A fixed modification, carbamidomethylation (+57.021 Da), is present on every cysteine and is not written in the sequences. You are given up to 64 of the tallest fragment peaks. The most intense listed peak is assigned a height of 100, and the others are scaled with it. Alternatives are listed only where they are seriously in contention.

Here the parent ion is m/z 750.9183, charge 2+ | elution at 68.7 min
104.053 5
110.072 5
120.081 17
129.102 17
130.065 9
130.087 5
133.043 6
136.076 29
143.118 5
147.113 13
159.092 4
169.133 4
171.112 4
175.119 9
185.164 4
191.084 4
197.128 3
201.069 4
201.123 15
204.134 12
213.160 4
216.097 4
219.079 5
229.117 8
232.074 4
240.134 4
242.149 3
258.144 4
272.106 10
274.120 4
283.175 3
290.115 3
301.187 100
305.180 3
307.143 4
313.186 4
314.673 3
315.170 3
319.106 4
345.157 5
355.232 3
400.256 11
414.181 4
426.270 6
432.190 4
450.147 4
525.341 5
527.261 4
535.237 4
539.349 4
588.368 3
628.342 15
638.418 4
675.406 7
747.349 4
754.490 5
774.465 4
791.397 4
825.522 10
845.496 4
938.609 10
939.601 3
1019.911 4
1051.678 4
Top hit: MSACLLALQLVPGK [almost certain, 99%]
Modifications: only the fixed ones
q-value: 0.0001
From protein: Vacuolar protein sorting-associated protein VTA1-like protein (PSYICH_LOCUS6112, A0A9P0CR36)
Residues: 37-50
Organism: Psylliodes chrysocephalus
Residues the ladder does not order: M1-S2, L8-L10
Assignments:
mz,ion
147.113,y1
204.134,y2
301.187,y3
400.256,y4
754.490,y7
825.522,y8
938.609,y9
1051.678,y10
219.079,b2
290.115,b3
450.147,b4
747.349,b7
129.102,y1-H2O
130.087,y1-NH3
283.175,y3-H2O
201.069,b2-H2O
272.106,b3-H2O
191.084,a2
169.133,internal VP-CO
185.164,internal LV-CO
197.128,internal VP
213.160,internal LV
232.074,internal AC
242.149,internal LQ
274.120,internal CL
313.186,internal ALQ
319.106,internal SAC
345.157,internal ACL
355.232,internal LQL
426.270,internal LALQ
432.190,internal SACL
104.053,M immonium
133.043,C(cam) immonium

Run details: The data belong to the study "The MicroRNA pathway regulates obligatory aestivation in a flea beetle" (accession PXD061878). Species sampled: Psylliodes chrysocephalus. The sample: material: whole body, adult females (pool of 4). Digestion: trypsin. MS instrument: Q Exactive | fragmentation: HCD.